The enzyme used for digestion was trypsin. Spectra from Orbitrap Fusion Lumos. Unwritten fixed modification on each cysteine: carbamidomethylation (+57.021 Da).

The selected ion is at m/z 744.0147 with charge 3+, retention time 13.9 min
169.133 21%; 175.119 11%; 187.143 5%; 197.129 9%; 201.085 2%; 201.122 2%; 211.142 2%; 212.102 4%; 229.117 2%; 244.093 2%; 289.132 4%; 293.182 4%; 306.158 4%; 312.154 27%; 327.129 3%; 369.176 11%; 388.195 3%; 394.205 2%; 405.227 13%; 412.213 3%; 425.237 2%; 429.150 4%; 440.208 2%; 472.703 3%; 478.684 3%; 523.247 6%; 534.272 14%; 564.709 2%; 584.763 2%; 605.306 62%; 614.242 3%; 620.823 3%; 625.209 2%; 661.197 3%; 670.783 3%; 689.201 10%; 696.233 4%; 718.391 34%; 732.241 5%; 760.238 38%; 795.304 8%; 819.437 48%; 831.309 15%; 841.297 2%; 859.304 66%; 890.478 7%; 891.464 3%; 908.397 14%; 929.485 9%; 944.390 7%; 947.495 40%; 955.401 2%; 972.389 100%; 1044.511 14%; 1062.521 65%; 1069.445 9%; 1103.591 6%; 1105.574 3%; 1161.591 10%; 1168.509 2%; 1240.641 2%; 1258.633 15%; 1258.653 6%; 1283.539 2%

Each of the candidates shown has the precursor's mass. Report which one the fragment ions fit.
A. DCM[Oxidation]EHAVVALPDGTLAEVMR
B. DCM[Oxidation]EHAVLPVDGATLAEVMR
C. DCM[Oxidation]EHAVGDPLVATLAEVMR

B.

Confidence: very high
Fragment matches: 169.133 [int(PV-CO)] | 175.119 [y1] | 197.129 [int(PV)] | 201.085 [int(AE)] | 201.122 [int(EV-CO)] | 211.142 [int(LP)] | 229.117 [int(EV)] | 244.093 [int(DGA)] | 289.132 [y2-NH3] | 306.158 [y2] | 312.154 [int(PVD)] | 369.176 [int(PVDG)] | 405.227 [y3] | 425.237 [int(LPVD)] | 523.247 [y10-NH3^2] | 534.272 [y4] | 584.763 [b10^2] | 605.306 [y5] | 620.823 [y12-H2O^2] | 670.783 [b12^2] | 689.201 [b5] | 718.391 [y6] | 732.241 [a6] | 760.238 [b6] | 795.304 [b7-CH4SO] | 819.437 [y7] | 831.309 [a7] | 841.297 [b7-H2O] | 859.304 [b7] | 890.478 [y8] | 908.397 [b8-CH4SO] | 929.485 [y9-H2O] | 944.390 [a8] | 947.495 [y9] | 972.389 [b8] | 1044.511 [y10-H2O] | 1062.521 [y10] | 1069.445 [b9] | 1161.591 [y11] | 1168.509 [b10] | 1240.641 [y12-H2O] | 1258.653 [y12] | 1283.539 [b11]